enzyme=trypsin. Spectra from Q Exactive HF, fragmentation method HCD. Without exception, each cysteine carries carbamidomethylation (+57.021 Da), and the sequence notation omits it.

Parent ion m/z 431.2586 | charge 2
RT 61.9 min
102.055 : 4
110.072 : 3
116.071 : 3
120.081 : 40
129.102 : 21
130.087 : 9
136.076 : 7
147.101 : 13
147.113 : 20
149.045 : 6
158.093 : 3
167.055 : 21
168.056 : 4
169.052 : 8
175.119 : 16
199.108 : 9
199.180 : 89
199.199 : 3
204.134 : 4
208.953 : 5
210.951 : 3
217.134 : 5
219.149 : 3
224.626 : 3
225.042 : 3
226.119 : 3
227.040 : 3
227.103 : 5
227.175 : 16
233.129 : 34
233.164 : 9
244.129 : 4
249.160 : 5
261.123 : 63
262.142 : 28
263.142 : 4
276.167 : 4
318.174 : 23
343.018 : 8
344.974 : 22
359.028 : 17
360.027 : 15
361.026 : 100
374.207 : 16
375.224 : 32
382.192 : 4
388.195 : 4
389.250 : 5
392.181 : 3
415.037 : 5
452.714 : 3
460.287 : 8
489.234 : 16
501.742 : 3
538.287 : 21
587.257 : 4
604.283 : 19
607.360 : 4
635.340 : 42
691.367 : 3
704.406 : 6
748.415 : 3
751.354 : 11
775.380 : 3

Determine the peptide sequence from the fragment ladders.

From precursor m/z 431.2586 and charge 2+, the neutral mass comes to 860.503 Da.

y ions, from the C-terminus, starting at water plus a proton (19.018):
y1 147.113: +128.095 = K
y2 262.142: +115.029 = D
y3 375.224: +113.082 = L/I
y4 538.287: +163.063 = Y
y5 635.340: +97.053 = P
Delta mass, final y ion to intact peptide (MH+): 226.17 = tentatively L/I + L/I

Sequence with mass gaps: [gap 226.17]PYLDK. L is written for L/I.

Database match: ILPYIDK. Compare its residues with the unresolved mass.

IL accounts for the 226.17 gap (calc. 226.168).
Calculated mass 860.501 Da; observed 860.503 Da.

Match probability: 99%
Fragment annotation:
a2 199.18
y5 635.34
y3 375.22
y2 262.14
y5²⁺ 318.17
y4 538.29
y1-H2O 129.10
y1 147.11
int LPY 374.21
b2 227.18
int PYID 489.23
y1-NH3 130.09
imm(Y) 136.08
y2-H2O 244.13
int YID 392.18
Likely also present: LPEASRPHEPFALTR (4+, m/z 430.99): y1 175.12, y2 276.17, y3 389.25, y4 460.29, y5 607.36, y6 704.41